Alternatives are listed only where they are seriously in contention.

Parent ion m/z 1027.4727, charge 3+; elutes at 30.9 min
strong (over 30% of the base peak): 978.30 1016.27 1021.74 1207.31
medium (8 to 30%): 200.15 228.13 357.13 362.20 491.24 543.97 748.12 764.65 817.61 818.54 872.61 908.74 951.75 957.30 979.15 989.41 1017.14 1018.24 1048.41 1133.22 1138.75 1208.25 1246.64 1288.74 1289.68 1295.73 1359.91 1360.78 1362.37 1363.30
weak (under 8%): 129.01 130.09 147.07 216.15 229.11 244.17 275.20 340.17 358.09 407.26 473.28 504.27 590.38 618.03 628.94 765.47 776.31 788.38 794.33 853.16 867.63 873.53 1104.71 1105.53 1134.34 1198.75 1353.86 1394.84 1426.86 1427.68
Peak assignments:
147.07 → y1
275.20 → y2
362.20 → y3
491.24 → y4
590.38 → y5
872.61 → y8
1016.27 → y18++
1138.75 → y20++
1207.31 → y21++
1288.74 → y22++
1362.37 → y23++
908.74 → y23+++
1426.86 → y24++
951.75 → y24+++
989.41 → y25+++
228.13 → b2
357.13 → b3
504.27 → b4
1048.41 → b8
817.61 → b13++
1104.71 → b18++
1133.22 → b19++
1359.91 → b23++
978.30 → b25+++
473.28 → y4-H2O
340.17 → b3-NH3
200.15 → a2
358.09 → b3 iso1
873.53 → y8 iso1
Possible identities:
* NLEFYHEDVRKSDVECENGPQVESQK isolated at M+1 (65%)
* NLEFYHEDVRKSDVECEN[+0.9840]GPQVESQK (20%)

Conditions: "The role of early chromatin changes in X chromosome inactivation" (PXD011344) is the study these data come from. The sample was taken from Mus musculus. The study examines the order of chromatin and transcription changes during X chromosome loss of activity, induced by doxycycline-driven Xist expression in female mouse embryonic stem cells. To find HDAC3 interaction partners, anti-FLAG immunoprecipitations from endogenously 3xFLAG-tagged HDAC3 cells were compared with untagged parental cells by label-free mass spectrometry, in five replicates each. Conditions of this sample: strain: TX1072 female embryonic stem cell line or derived clone; material: embryonic stem cell nuclear extract; extract: anti-FLAG immunoprecipitation, on-bead digest. Cleaved with trypsin. Spectra were acquired by HCD fragmentation; the instrument was Orbitrap Fusion. The fragment scans are low resolution (about ±0.5 m/z).